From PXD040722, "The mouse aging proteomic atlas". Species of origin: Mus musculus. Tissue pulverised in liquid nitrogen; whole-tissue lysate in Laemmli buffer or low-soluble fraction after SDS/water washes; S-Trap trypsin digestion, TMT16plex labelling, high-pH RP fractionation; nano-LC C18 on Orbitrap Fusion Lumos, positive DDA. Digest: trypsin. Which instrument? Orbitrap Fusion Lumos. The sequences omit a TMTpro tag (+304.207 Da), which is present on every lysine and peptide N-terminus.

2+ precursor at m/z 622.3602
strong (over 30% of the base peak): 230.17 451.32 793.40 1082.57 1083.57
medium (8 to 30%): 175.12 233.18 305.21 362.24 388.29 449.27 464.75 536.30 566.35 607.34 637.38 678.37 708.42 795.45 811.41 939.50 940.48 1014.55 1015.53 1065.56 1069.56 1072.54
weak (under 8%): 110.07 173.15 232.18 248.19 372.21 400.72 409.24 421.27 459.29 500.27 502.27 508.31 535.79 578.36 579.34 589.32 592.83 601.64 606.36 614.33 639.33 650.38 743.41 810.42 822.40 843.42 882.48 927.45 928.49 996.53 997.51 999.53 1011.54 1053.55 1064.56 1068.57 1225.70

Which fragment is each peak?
[(305.21, "intact tag"), (362.24, "b1"), (421.27, "a2"), (449.27, "b2"), (451.32, "y1"), (508.31, "a3"), (536.30, "b3"), (566.35, "y2"), (579.34, "a4"), (589.32, "b4-H2O"), (607.34, "b4"), (637.38, "y3"), (650.38, "a5"), (678.37, "b5"), (708.42, "y4"), (793.40, "b6"), (795.45, "y5"), (882.48, "y6")]

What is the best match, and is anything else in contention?
1. GSSAADK, probability 99%

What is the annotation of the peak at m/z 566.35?
m/z 566.35 is labelled y2, which refers to the last 2 residues (DK), charge 1+.

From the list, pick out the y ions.
y1, y2, y3, y4, y5 and y6.

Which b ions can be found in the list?
b1, b2, b3, b4, b5 and b6.

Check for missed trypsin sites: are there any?
None present.